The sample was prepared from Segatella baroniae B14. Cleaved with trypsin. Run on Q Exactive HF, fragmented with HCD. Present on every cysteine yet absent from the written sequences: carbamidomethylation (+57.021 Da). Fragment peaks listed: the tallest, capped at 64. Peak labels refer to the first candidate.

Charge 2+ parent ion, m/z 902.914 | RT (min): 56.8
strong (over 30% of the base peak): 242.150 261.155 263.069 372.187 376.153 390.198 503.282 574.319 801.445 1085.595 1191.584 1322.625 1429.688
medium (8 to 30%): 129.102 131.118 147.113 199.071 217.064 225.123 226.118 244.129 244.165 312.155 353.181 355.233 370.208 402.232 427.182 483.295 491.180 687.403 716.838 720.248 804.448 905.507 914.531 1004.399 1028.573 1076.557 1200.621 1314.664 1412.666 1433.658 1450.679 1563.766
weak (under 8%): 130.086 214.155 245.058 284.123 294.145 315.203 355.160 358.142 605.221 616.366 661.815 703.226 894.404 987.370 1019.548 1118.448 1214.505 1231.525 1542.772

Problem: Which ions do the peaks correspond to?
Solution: y5 (574.319); y4 (503.282); b2 (263.069); b3 (376.153); y3 (390.198); y3-18 (372.187); y2 (261.155); y10 (1085.595); y7 (801.445); y13 (1429.688); y6 (687.403); y12 (1314.664); y11 (1200.621); b4 (491.180); y1-18 (129.102); y8 (914.531); b3-64 (312.155); y1 (147.113); b2-64 (199.071); b6 (720.248); y9 (1028.573); b9 (1004.399); y13-17 (1412.666); b4-64 (427.182); y2-17 (244.129); b9-17 (987.370); b3-18 (358.142); b6-17 (703.226); y14 (1542.772); y1-17 (130.086); b11 (1231.525); p-17(2+) (894.404); b2-18 (245.058); b11-17 (1214.505); b10 (1118.448); b5 (605.221)

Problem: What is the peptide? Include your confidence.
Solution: M[+15.9949]DLDNDGNLNIAIENK (fairly high)

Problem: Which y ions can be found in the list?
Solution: y1, y2, y3, y4, y5, y6, y7, y8, y9, y10, y11, y12, y13 and y14.